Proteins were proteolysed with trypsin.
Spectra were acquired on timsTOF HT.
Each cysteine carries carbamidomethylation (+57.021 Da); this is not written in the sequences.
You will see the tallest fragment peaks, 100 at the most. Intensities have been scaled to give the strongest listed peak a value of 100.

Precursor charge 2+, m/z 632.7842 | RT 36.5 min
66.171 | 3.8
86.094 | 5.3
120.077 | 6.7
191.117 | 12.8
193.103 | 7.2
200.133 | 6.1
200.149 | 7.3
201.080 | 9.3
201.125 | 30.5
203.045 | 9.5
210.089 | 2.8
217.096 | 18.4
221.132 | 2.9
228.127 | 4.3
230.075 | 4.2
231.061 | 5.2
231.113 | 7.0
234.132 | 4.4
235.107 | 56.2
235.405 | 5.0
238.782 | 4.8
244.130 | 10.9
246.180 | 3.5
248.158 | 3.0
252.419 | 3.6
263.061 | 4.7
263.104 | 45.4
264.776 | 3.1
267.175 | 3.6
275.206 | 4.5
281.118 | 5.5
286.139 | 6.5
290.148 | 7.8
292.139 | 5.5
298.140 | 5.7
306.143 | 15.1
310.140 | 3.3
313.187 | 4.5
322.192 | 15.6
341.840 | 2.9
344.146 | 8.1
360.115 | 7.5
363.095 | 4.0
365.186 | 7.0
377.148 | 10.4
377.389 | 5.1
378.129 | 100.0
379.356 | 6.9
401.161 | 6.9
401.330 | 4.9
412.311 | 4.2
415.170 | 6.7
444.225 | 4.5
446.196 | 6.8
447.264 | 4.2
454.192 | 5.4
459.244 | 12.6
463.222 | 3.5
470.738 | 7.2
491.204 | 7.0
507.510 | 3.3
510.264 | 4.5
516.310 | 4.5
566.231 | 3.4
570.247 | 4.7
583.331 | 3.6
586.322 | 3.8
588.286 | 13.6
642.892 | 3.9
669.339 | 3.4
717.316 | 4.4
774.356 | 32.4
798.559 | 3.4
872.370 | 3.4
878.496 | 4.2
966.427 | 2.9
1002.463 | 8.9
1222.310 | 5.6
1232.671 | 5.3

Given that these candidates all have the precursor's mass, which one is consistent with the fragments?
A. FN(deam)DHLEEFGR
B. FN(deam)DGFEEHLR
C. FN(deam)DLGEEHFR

C, peptide FN(deam)DLGEEHFR. In terms of matched b and y ions, the counts are 4 for A, 4 for B and 9 for C.

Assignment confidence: confident
Identified fragments: 86.094 L/I immonium, 231.061 int N(deam)D, 235.107 a2+, 263.104 b2+, 286.139 int DLG, 322.192 y2+, 344.146 int N(deam)DL, 360.115 b3-H2O+, 378.129 b3+, 444.225 y7++, 459.244 y3+, 463.222 a4+, 491.204 b4+, 588.286 y4+, 774.356 y6+, 1002.463 y8+